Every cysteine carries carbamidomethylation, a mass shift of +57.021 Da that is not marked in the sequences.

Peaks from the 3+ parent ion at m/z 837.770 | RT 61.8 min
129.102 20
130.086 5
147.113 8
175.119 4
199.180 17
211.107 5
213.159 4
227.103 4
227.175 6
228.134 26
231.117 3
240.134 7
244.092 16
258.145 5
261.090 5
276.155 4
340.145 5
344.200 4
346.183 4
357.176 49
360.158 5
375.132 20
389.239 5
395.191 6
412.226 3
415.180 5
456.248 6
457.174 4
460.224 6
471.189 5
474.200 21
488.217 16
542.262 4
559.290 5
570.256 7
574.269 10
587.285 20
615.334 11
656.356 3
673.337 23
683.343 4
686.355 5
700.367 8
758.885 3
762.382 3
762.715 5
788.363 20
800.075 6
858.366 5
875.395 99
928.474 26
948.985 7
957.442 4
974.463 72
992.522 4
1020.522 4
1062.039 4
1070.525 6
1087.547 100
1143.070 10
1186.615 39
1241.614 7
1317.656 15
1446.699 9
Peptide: ILGDEKPIEGRPADYIEPELEK
How sure: good, 90%
Modified residues: none | Molecular formula: C112H179N27O38 | Share of listed intensity explained: 18% | Species: Fervidobacterium pennivorans | Measured neutral mass: 2510.288 Da
Matched peaks: y1-H2O 129.102; y1-NH3 130.086; y1 147.113; a2 199.180; b2 227.175; y2-H2O 258.145; y2 276.155; y3 389.239; y5 615.334; b6 656.356; y13^2+ 758.885; y20^3+ 762.382; y20^3+ isotope 762.715; y21^3+ 800.075; y16^2+ 928.474; b17^2+ 948.985; y17^2+ 992.522; y8 1020.522; b19^2+ 1062.039; y20^2+ 1143.070
Likely interfering peptide: INEMVLVSDVNNGNR (2+, m/z 837.42): y1 175.119; b2 228.134; y3 346.183; b3 357.176; y4 460.224; b4 488.217; y5 574.269; b5 587.285; y6 673.337; b6 700.367; y7 788.363; y8 875.395; y9 974.463; y10 1087.547; y11 1186.615; y12 1317.656; y13 1446.699

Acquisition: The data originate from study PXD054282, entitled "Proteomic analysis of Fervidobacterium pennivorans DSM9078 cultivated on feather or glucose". In terms of species, the sample is from Fervidobacterium pennivorans DSM 9078. Recorded for this sample: strain: DSM 9078; genome: CP003260. Peptides were generated by digestion with trypsin. Instrument = Orbitrap Exploris 480.